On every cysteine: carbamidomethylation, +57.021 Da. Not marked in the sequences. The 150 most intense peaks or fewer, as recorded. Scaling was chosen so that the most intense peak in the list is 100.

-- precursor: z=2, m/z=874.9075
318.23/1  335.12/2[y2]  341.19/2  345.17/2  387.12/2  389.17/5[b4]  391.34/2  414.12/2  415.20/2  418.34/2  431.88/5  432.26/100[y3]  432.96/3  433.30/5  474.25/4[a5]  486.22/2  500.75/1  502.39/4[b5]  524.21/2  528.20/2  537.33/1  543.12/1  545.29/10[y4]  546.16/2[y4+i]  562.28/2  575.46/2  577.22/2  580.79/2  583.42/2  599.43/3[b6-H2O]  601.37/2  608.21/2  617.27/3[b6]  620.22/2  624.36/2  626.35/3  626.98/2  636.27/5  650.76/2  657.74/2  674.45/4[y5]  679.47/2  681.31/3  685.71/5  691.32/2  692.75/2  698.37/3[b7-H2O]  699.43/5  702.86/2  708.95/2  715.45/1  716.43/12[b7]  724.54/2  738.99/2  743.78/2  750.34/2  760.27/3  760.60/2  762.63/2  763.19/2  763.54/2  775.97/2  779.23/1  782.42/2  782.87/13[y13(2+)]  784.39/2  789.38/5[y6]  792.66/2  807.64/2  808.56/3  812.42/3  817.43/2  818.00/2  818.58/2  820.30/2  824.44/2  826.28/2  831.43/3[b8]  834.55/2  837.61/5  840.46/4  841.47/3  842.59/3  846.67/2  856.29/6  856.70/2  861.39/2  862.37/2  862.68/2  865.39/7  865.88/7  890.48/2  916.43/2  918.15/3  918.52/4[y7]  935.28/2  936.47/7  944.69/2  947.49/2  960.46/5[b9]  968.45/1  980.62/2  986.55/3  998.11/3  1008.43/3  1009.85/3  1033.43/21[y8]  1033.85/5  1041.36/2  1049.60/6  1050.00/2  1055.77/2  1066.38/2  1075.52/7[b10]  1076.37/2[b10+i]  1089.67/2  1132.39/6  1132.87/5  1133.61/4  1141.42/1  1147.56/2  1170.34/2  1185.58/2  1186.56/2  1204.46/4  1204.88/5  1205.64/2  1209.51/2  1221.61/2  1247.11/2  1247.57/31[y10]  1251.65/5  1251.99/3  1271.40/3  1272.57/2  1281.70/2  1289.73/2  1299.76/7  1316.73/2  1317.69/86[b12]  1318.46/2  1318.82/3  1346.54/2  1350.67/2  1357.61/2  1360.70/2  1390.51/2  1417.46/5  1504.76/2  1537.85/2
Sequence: LAFGIDVDEDEIPCR
Certainty: 0.99
Elemental formula: C75H117N19O27S; Theoretical neutral mass: 1747.8087 Da; Explained intensity: 50%; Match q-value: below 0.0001; Source protein: Homoserine dehydrogenase (AB1Y20_001378, A0AB34KCE0); Protein positions: 258-272; Protein's organism: Prymnesium parvum; Precursor neutral mass: 1747.800 Da; Order not shown by the fragments: L1-A2, F3-G4, C14-R15

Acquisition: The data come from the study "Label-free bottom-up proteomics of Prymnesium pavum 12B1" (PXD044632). Organism(s): Prymnesium parvum. Conditions of this sample: strain: 12B1; material: lyophilized cell pellet; extract: tryptic peptides (urea/SDS lysate). The peptides come from proteins digested with trypsin. These are CID spectra acquired on Orbitrap Fusion. MS2 resolution: low (0.5 m/z tolerance).